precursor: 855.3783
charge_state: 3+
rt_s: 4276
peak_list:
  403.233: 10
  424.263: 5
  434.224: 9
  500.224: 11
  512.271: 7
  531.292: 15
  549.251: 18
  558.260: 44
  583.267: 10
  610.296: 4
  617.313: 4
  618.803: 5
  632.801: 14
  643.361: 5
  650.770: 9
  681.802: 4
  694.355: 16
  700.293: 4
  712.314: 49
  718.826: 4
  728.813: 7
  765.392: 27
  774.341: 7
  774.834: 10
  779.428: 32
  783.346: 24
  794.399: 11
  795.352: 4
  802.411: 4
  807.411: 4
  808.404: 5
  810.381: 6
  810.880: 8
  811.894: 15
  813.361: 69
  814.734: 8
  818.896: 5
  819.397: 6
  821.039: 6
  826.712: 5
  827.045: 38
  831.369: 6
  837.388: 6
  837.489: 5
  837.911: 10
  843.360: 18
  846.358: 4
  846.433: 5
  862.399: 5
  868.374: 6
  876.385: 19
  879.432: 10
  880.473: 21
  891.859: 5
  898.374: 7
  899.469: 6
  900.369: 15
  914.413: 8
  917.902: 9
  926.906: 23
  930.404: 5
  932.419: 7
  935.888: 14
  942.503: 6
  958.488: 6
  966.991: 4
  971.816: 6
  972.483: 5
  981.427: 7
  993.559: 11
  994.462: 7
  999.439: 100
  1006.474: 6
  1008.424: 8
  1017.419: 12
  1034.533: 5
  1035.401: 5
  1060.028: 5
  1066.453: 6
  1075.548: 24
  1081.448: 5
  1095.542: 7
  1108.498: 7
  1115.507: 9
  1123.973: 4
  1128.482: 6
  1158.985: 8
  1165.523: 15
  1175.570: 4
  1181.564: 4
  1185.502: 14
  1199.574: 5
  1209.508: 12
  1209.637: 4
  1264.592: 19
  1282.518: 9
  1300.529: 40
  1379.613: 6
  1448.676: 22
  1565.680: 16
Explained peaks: y4 434.224, y5 +D 549.251, y6 +Y 712.314, y7 +T 813.361, y8 +W 999.439, y8++ 500.224, y9 +E 1128.482, y10 +G 1185.502, y11 +D 1300.529, y11++ 650.770, y13++ +GV 728.813, y16++ +NDN 900.369, y17++ +A 935.888, y18++ +Y 1017.419, y19++ +Q 1081.448, b3 +VFK[Formyl] 403.233, b4 +Q 531.292, b5 +Y 694.355, b6 +A 765.392, b7 +N 879.432, b8 +D 994.462, b9 +N 1108.498, b10 +G 1165.523, b10++ 583.267, b11 +V 1264.592, b11++ 632.801, b12 +D 1379.613, b13++ +G 718.826, b14 +E 1565.680, b14++ 783.346, b15++ +W 876.385, b16++ +T 926.906, b20++ 1158.985, b21++ +T 1209.508, y7-H2O 795.352, y8-H2O 981.427, y11-H2O 1282.518, y16-NH3++ 891.859, b7-NH3 862.399, b12-NH3++ 681.802, b14-H2O++ 774.341, b14-NH3++ 774.834, b16-H2O++ 917.902
Plausible peptides:
- VFK[Formyl]QYANDNGVDGEWTYDDATK: very low
- [Formyl]-VFKQYANDNGVDGEWTYDDATK: very low
These differ only in where the modification sits.
Observed mass: 2563.113 Da

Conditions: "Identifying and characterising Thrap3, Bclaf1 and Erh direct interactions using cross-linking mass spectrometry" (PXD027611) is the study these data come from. The sample derives from Mus musculus. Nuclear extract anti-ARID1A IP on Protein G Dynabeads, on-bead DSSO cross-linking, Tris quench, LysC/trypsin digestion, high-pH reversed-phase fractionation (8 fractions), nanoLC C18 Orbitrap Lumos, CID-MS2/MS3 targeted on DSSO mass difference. Sample details: strain: mouse embryonic stem cells; material: nuclear extract; treatment: DSSO cross-linking; extract: anti-ARID1A immunoprecipitation, high-pH reversed-phase fractionated. enzyme=trypsin. Spectra from Orbitrap Fusion Lumos, fragmentation method CID.